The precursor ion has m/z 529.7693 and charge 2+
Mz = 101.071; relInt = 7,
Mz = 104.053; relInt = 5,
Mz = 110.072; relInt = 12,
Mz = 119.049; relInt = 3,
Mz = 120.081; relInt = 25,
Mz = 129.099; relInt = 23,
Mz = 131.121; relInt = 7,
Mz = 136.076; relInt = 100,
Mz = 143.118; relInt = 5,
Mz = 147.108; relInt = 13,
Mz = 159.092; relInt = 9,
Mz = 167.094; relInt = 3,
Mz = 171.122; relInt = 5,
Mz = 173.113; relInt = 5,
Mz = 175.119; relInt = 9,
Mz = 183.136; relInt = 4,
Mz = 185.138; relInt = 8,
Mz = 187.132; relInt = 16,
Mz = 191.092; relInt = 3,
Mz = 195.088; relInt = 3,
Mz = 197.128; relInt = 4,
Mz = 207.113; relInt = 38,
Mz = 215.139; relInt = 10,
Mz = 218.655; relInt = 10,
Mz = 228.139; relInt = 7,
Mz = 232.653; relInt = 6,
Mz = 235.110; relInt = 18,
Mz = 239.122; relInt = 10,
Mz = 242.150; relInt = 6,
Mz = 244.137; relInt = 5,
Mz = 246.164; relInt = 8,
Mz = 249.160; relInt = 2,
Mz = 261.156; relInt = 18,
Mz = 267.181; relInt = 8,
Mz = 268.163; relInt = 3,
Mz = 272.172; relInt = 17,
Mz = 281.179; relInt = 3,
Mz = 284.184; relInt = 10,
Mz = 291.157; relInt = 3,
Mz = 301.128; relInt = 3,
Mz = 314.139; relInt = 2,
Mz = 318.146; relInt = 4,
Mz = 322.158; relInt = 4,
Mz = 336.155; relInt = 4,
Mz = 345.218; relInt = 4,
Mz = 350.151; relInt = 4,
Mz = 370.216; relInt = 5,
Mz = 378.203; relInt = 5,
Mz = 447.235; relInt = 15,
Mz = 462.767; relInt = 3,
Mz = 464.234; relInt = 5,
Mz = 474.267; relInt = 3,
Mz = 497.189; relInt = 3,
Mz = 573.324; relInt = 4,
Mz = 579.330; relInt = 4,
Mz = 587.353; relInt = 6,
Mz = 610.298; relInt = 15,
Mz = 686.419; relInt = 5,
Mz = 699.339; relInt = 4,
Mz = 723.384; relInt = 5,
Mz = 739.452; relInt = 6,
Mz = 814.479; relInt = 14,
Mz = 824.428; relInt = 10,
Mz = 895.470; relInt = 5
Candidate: YATLYWNK [secure, 99%]
Modifications: none
Monoisotopic mass: 1057.5233 Da
Mass error: +0.7 ppm
Matched intensity: 45%
Bond coverage: 6 of 7
From protein: Phospholipase B-like (PLBD1, A0A8V0Y3T8)
Protein positions: 30-37
Neutral mass: 1057.524 Da
Ions assigned:
136.076 → imm(Y)
207.113 → a2
235.110 → b2
261.156 → y2
447.235 → y3
610.298 → y4
824.428 → y6
215.139 → internal TL
159.092 → imm(W)
723.384 → y5
378.203 → internal TLY
895.470 → y7
197.128 → internal TL-H2O
350.151 → internal YW
336.155 → b3
318.146 → b3-H2O
301.128 → internal WN

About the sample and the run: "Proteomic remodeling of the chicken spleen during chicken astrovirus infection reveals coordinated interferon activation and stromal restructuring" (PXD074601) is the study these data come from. Source organism: Gallus gallus. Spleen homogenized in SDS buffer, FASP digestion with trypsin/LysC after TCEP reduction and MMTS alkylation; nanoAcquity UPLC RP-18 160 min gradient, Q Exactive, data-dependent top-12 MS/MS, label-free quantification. Conditions of this sample: strain: specific-pathogen-free White Leghorn; material: spleen; time: 4 days post-infection. For digestion, trypsin was used. The measurements were made on Q Exactive.